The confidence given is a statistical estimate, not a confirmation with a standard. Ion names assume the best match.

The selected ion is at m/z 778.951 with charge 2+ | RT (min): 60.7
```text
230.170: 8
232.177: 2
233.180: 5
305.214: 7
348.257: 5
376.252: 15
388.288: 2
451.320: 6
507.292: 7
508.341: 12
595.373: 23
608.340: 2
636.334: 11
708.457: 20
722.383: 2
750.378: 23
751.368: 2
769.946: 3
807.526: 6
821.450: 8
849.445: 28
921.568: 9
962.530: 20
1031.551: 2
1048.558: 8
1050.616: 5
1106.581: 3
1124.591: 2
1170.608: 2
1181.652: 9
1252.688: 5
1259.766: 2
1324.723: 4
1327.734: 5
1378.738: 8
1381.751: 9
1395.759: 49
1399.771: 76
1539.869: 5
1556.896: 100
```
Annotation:
  451.320 y1
  508.341 y2
  595.373 y3
  708.457 y4
  807.526 y5
  921.568 y6
  1050.616 y7
  1181.652 y8
  376.252 b1
  507.292 b2
  636.334 b3
  750.378 b4
  849.445 b5
  962.530 b6
  1106.581 b8
  1031.551 b7-H2O
  348.257 a1
  608.340 a3
  722.383 a4
  821.450 a5
  769.946 precursor-H2O++
  1556.896 precursor
  305.214 whole tag
Sequence: [TMTpro]-AMENVLSGK[TMTpro]
ID confidence: high, 99%
Not ruled out: nothing close
Molecular formula: C55[13C]14H119N13[15N]4O20S; Calculated monoisotopic mass: 1555.8889 Da; Backbone bonds with an ion: 8 of 8; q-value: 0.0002; Observed mass: 1555.887 Da

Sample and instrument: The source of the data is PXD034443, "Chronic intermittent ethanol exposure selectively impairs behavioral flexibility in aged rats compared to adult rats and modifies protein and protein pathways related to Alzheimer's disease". The sample was prepared from Rattus norvegicus. Conditions of this sample: material: hippocampus; time: aged (70 weeks old at start); tmt mix: ethanol gavage and water gavage rats; fraction: 8. Cleavage enzyme: trypsin. Measured on Q Exactive HF.